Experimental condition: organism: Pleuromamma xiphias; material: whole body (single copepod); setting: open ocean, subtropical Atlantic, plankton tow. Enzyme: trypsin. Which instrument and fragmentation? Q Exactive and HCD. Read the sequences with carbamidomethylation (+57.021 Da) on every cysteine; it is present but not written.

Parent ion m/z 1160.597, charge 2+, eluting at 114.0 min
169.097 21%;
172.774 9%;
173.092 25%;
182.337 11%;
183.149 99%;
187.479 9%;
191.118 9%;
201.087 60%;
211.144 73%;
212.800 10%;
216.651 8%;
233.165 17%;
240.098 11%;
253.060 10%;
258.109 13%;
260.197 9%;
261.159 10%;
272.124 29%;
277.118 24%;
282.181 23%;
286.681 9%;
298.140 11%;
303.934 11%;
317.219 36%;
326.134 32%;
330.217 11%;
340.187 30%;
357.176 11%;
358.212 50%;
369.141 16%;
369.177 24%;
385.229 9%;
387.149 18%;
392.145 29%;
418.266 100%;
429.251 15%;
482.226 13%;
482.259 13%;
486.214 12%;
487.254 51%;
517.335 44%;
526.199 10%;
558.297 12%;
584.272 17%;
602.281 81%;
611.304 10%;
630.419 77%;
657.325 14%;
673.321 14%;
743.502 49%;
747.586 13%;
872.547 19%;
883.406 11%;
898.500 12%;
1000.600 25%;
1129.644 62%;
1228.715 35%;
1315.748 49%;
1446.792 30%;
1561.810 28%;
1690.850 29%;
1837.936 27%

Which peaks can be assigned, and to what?
260.197 [y2], 317.219 [y3], 418.266 [y4], 517.335 [y5], 630.419 [y6], 743.502 [y7], 872.547 [y8], 1000.600 [y9], 201.087 [b2], 272.124 [b3], 369.177 [b4], 173.092 [a2], 298.140 [int EAP]

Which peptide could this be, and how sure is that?
AEAPEFTEMSVQQEILVTGIK
Probability correct: 0.99
Other contenders: none close

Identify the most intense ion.
It is y4 at m/z 418.266: the last 4 residues (TGIK), charge 1+.

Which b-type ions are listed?
b2, b3 and b4.